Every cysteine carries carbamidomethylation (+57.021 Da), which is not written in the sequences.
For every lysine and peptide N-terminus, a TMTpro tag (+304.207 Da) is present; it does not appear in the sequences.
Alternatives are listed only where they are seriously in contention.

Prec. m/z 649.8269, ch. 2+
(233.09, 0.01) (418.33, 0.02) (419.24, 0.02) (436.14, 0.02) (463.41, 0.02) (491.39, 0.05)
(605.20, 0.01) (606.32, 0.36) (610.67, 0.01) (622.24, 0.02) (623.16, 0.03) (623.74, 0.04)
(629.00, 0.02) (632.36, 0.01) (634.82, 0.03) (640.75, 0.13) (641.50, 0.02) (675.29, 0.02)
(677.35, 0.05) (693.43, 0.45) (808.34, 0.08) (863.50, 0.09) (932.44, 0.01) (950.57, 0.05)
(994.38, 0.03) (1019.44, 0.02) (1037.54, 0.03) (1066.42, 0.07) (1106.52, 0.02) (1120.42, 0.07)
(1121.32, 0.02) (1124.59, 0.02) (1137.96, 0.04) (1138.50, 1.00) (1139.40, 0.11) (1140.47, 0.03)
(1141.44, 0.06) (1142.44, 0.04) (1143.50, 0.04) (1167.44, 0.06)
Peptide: WDAWSSSR
Est. probability: 99%
Mods: only the fixed ones; Formula: C52[13C]7H84N14[15N]2O17; Calculated monoisotopic mass: 1297.6376 Da; Intensity explained: 42%; Cleavages seen: 7 of 7; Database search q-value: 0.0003; Observed mass: 1297.639 Da; Residues the ladder does not order: none
Peak assignments:
| m/z | ion |
|---|---|
| 491.39 | b1 |
| 606.32 | b2 |
| 640.75 | p-H2O 2+ |
| 677.35 | b3 |
| 693.43 | y6 |
| 808.34 | y7 |
| 863.50 | b4 |
| 950.57 | b5 |
| 1037.54 | b6 |
| 1106.52 | b7-H2O |
| 1124.59 | b7 |

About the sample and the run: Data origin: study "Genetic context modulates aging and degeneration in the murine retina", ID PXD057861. organism=Mus musculus. Recorded for this sample: material: retina; mixed conditions: nine mouse strains at 4, 12 and 18 months, both sexes, plus pooled carrier channel. The proteins had been digested by trypsin. Data were collected with CID fragmentation on Orbitrap Eclipse. Fragment tolerance: 0.5 m/z.